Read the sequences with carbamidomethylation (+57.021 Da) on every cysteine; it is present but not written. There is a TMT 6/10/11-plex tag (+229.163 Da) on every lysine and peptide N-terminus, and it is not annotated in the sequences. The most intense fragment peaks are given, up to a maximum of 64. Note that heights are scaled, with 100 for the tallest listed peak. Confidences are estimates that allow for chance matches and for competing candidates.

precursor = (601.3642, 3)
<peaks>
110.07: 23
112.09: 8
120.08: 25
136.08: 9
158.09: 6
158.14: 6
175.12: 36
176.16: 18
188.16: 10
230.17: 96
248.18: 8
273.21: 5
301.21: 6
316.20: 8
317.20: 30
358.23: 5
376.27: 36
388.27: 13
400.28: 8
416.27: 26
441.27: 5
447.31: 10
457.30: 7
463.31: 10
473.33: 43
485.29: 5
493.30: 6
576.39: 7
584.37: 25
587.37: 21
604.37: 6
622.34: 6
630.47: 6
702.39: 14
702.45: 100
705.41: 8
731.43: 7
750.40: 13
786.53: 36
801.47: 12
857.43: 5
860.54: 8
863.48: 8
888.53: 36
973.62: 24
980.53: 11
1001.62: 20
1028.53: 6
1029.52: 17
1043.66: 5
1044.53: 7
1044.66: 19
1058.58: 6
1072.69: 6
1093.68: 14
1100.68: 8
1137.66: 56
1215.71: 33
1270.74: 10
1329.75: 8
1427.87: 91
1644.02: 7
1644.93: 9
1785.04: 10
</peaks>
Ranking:
#1 KDWIVDNPK: confident
Cleavages seen: 7 of 8
From protein: Uncharacterized protein (NEMVEDRAFT_v1g198360, A7RKB3)
Protein positions: 134-142
Taxon: Nematostella vectensis
Measured neutral mass: 1801.071 Da
Marked peaks:
230.17 → cleaved tag
376.27 → y1+
473.33 → y2+
587.37 → y3+
702.39 → y4+
702.45 → b2+
801.47 → y5+
860.54 → a3+
888.53 → b3+
973.62 → a4+
1001.62 → b4+
1072.69 → a5+
1100.68 → b5+
1215.71 → b6+
1329.75 → b7+

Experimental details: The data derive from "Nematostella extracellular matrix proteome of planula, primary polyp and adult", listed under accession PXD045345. The sample was prepared from Nematostella vectensis. Experimental condition: material: decellularized mesoglea (extracellular matrix). Enzymatic digestion was performed using trypsin. The experiment used Q Exactive as its mass spectrometer.